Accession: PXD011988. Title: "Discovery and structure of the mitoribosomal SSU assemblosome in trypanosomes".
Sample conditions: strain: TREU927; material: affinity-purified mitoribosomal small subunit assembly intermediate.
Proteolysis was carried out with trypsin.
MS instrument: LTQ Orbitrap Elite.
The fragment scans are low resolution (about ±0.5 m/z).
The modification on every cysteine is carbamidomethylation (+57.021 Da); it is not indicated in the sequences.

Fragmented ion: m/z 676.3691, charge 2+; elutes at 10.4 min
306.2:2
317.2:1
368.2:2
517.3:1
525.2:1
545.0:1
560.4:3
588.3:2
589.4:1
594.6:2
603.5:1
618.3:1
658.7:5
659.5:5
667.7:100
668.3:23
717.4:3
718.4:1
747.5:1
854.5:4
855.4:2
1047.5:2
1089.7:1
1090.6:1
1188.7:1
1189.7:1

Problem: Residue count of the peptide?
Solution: The peptide has 12 residues.

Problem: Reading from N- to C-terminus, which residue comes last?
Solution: Lysine [K].

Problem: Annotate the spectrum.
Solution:
* 317.2 = y3 +AVK
* 517.3 = y5 +SL
* 588.3 = y6 +A
* 717.4 = y7 +E
* 854.5 = y8 +H
* 667.7 = prec-H2O++
* 668.3 = prec-NH3++
* 718.4 = y7 isotope
* 855.4 = y8 isotope

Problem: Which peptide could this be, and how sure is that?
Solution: QQQLHEASLAVK (near certain, 99%)

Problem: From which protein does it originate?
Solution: Methyltransferase (Tb11.02.2710, Q385R2), residues 678 to 689.

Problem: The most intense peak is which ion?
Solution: That's prec-H2O++ at m/z 667.7, in other words the whole peptide after loss of water.

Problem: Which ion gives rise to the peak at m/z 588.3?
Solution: m/z 588.3 is labelled y6, which refers to the last 6 residues (ASLAVK), charge 1+.

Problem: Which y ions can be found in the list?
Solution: y3, y5, y6, y7 and y8.